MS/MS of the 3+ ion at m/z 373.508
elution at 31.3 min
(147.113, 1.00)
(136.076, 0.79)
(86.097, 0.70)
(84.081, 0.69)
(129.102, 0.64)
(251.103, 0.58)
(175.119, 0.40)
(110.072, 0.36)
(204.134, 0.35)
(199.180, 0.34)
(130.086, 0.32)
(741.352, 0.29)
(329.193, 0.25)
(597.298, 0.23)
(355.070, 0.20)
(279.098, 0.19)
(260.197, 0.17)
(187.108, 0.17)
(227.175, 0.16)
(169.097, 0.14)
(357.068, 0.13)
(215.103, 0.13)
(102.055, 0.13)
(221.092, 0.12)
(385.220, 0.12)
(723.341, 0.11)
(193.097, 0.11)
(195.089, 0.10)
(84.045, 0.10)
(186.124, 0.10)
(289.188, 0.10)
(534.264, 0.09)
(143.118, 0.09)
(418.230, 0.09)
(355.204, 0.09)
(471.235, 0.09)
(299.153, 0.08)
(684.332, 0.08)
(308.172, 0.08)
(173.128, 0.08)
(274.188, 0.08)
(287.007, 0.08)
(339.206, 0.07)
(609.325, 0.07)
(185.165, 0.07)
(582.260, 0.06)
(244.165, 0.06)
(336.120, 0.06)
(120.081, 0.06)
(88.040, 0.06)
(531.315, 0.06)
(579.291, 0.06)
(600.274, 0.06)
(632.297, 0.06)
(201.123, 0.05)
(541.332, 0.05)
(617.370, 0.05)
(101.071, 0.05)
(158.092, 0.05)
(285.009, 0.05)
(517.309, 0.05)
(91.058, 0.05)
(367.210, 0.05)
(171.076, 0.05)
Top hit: VDYGSPDHTK
P(correct): 99%
Modifications: none
Molecular formula: C48H71N13O18
Bond coverage: 6 of 9
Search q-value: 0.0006
Protein match: Thioredoxin-like protein 4B (TXNL4B, Q9NX01)
Measured neutral mass: 1117.502 Da
Ion assignments: 147.11 y1, 385.22 y3, 597.30 y5, 299.15 y5(2+), 684.33 y6, 741.35 y7, 215.10 b2, 129.10 y1-H2O, 130.09 y1-NH3, 367.21 y3-H2O, 579.29 y5-H2O, 723.34 y7-H2O, 187.11 a2, 336.12 int(DYG), 84.08 Imm-K-NH3, 88.04 Imm-D, 110.07 Imm-H, 136.08 Imm-Y

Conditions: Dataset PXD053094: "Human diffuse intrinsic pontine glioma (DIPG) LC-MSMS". Sample organism: Homo sapiens. Conditions of this sample: material: anti-Flag immunoprecipitate from whole-cell lysate; extract: Flag affinity pull-down, SDS-PAGE gel bands. Proteins were proteolysed with trypsin. Acquisition details: instrument Q Exactive HF, fragmentation HCD.